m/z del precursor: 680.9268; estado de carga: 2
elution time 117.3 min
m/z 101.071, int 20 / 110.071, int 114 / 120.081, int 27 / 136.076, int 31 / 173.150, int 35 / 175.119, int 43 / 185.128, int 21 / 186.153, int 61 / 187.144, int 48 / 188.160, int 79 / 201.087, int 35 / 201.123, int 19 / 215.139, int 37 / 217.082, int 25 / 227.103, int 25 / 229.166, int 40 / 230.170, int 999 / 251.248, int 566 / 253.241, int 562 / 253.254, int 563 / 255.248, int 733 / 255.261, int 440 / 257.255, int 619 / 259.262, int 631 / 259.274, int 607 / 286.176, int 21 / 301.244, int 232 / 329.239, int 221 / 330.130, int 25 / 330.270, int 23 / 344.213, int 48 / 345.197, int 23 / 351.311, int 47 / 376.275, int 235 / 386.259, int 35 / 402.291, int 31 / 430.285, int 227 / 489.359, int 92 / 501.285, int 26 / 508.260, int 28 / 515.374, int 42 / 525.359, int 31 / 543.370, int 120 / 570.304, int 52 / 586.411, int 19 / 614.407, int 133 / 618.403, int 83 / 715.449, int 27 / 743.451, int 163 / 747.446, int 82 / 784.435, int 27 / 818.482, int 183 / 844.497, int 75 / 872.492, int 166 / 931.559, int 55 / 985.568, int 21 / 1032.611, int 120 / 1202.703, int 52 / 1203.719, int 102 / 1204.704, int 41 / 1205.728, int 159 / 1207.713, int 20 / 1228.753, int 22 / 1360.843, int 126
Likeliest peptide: (+229.16)-VTLAEELK(+229.16) - very high, 99%
PTMs: a TMT 6/10/11-plex tag on the N-terminus and a TMT 6/10/11-plex tag on K8
Monoisotopic mass: 1359.8379 Da
Share of listed intensity explained: 36%
Protein: Optic atrophy protein 1 (MGAL_10B091414, A0A8B6EEU1)
Position in protein: 237-244
Measured neutral mass: 1359.839 Da
Ions assigned: 376.275 y1, 489.359 y2, 618.403 y3, 747.446 y4, 818.482 y5, 931.559 y6, 1032.611 y7, 329.239 b1, 430.285 b2, 543.370 b3, 614.407 b4, 743.451 b5, 872.492 b6, 985.568 b7, 525.359 b3-H2O, 301.244 a1, 402.291 a2, 515.374 a3, 586.411 a4, 844.497 a6, 1360.843 p, 286.176 int. TLA, 330.130 int. AEE, 230.170 tag ion

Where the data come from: Material from Mytilus galloprovincialis was analysed. The sample: material: oocytes; multiplexed conditions: seawater control, DMSO 1.5 M, ethylene glycol 1.5 M, each cryoprotectant with flash freezing or monitored slow freezing; fraction: 4. The proteins had been digested by trypsin. The data come from LTQ Orbitrap Elite.